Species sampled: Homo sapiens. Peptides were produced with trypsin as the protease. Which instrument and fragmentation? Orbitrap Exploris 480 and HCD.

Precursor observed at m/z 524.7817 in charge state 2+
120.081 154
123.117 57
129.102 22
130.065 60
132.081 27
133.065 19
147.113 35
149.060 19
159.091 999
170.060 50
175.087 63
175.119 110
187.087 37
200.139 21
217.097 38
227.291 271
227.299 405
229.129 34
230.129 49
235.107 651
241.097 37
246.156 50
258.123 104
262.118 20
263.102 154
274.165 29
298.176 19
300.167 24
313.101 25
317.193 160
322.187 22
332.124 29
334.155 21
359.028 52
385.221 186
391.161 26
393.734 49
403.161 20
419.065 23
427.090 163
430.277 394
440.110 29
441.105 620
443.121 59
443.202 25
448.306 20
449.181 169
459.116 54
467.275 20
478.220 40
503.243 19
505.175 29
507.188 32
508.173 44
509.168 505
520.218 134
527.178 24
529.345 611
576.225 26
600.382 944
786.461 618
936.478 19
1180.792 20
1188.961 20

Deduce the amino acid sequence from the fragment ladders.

In neutral form, the 2+ precursor at m/z 524.7817 has a mass of 1047.549 Da.

The y-ion series, read from the C-terminus, with a start of 19.018 (water plus a proton):
y1 175.119: +156.101 = R
y2 246.156: +71.037 = A
y3 317.193: +71.037 = A
y4 430.277: +113.084 = L/I
y5 529.345: +99.068 = V
y6 600.382: +71.037 = A
y7 786.461: +186.079 = W
Interval from the last y ion to the full peptide (MH+): 262.10 = maybe D + F, or M + M; order not shown

We read the b series from the N-terminus, starting from a proton (1.007):
b2 263.102: +262.095 = maybe D + F, or M + M; order not shown
b3 449.181: +186.079 = W
b4 520.218: +71.037 = A

That gives [262.095 Da]WAVLAAR; these steps do not settle the rest. L is written for L/I.

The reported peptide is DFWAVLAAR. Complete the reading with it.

262.095 Da is DF, whose residues add up to 262.095.
Whole peptide: calculated 1047.550 Da, measured 1047.549.

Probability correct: 0.99
Fragment annotation: [(120.081, "immonium F"), (159.091, "immonium W"), (175.119, "y1"), (229.129, "y2-NH3"), (230.129, "internal WA-CO"), (235.107, "a2"), (246.156, "y2"), (258.123, "internal WA"), (263.102, "b2"), (300.167, "y3-NH3"), (317.193, "y3"), (334.155, "internal FW"), (385.221, "y7-NH3^2+"), (393.734, "y7^2+"), (430.277, "y4"), (449.181, "b3"), (520.218, "b4"), (529.345, "y5"), (600.382, "y6"), (786.461, "y7")]